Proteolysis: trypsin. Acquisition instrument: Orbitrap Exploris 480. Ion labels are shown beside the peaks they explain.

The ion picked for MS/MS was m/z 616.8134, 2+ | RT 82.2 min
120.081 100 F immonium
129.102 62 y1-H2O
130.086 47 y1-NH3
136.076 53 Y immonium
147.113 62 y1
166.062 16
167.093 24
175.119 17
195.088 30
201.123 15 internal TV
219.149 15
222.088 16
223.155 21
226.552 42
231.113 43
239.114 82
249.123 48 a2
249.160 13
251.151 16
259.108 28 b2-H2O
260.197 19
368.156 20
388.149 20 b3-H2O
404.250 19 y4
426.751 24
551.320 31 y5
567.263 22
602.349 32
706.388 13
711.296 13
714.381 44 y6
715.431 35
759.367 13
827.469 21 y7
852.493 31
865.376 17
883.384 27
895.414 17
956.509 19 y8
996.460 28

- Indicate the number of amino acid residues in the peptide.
  Residue count: 10.

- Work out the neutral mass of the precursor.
  1231.612 Da; that is (m/z − 1.00728) times 2.

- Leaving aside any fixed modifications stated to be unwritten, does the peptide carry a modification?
  No, nothing to report.

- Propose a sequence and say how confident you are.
  EFELYFGTVK
Est. probability: 0.99

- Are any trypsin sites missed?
  The peptide contains none.

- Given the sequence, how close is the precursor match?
  Calculated m/z: 616.8135; error: -0.2 ppm.

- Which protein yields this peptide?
  Fibronectin type-III domain-containing protein (Ferpe_1845, H9UEF3), residues 677 to 686.

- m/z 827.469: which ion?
  The ion at m/z 827.469 is y7, corresponding to the last 7 residues (LYFGTVK), charge 1+.